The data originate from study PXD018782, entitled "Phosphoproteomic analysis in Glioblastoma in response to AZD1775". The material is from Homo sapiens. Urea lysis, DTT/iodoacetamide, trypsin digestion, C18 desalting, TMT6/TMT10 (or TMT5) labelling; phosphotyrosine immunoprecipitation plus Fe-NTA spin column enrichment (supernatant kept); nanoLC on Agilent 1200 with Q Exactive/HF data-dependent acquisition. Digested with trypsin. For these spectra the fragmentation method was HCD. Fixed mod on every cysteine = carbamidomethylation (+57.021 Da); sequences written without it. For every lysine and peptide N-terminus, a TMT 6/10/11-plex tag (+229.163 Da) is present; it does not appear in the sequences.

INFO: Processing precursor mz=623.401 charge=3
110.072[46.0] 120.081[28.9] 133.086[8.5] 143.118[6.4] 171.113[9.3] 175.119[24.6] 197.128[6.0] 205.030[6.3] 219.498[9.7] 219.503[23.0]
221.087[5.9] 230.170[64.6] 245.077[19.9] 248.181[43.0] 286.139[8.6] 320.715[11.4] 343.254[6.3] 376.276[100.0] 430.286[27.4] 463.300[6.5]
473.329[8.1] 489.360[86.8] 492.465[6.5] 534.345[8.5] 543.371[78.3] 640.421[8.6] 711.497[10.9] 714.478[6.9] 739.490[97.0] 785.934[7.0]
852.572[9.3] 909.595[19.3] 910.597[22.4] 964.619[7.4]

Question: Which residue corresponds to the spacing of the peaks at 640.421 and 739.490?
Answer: It works out to 99.069, which fits valine (V) (residue mass 99.068).

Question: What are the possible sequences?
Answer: ISLPVIGLDEILK
Match confidence: 99%

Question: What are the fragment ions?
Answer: {"internal IG-CO": 143.12, "internal IG": 171.11, "internal PV": 197.13, "whole tag": 230.17, "internal DE": 245.08, "internal GLD": 286.14, "b1": 343.25, "y1": 376.28, "b2": 430.29, "y2": 489.36, "b3": 543.37, "b4": 640.42, "a5": 711.50, "b5": 739.49, "b6": 852.57, "b7": 909.60}

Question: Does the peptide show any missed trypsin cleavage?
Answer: No site was missed.

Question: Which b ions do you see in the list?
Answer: b1, b2, b3, b4, b5, b6 and b7.

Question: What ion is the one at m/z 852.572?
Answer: The peak at m/z 852.572 is the ion b6, which here means the first 6 residues (ISLPVI), charge 1+.